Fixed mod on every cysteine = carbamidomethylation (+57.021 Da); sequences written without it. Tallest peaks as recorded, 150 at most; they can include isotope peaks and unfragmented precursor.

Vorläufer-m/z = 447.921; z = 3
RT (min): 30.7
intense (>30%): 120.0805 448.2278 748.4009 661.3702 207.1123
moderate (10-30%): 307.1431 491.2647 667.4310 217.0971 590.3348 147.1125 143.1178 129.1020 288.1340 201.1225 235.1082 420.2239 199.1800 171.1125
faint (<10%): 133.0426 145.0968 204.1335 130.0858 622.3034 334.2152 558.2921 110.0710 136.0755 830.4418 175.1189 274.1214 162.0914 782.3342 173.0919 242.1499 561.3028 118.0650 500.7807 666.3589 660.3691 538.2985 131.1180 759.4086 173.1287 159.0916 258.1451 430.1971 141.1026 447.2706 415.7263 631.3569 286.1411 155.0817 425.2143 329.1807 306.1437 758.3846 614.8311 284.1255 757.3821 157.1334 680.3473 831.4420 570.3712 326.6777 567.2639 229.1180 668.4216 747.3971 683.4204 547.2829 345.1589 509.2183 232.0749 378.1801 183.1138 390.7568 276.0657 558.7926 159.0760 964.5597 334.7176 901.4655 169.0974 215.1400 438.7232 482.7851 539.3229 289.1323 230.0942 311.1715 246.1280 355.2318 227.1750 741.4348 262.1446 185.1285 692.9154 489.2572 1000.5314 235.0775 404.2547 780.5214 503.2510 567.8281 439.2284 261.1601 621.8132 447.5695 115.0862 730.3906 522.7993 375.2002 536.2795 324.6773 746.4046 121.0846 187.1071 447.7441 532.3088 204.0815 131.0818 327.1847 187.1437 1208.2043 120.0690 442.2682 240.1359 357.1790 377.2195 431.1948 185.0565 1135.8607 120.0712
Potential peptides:
  LLDGLAQARAEGK [90%]
Calculated monoisotopic mass: 1340.7412 Da; Share of listed intensity explained: 13%; Source protein: 1-phosphatidylinositol 4,5-bisphosphate phosphodiesterase beta-3 (Plcb3, P51432); Taxon: Mus musculus; Measured neutral mass: 1340.741 Da; Residues whose order the peaks leave open: G4-L5, Q7-E11
Peak identities:
y1-H2O: 129.1020
y1-NH3: 130.0858
y1: 147.1125
y2-NH3: 187.1071
a2: 199.1800
y2: 204.1335
b2: 227.1750
y8²⁺: 415.7263
y10²⁺: 500.7807
y11²⁺: 558.2921
y11²⁺ isotope: 558.7926
b11-NH3²⁺: 561.3028
y12²⁺: 614.8311
y7: 759.4086
y8: 830.4418
y8 isotope: 831.4420
Apparently also in the isolation window: FSAVALCK [z=2] - b2 235.1082, b3 306.1437, y2 307.1431, y3 420.2239, y4 491.2647, y5 590.3348, y6 661.3702, y7 748.4009

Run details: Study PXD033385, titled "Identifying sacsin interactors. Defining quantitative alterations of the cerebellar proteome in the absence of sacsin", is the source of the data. Species in the dataset: Homo sapiens and Mus musculus. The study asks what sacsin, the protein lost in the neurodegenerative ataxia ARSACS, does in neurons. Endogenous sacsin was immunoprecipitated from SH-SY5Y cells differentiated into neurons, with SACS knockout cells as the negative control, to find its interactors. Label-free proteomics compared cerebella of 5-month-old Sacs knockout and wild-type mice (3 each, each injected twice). Experimental condition: strain: C57BL/6; material: cerebellum; genotype: wild type; extract: whole tissue lysate (8 M urea); method: Orbitrap Exploris 480. The proteins underwent trypsin digestion. Fragmented using HCD.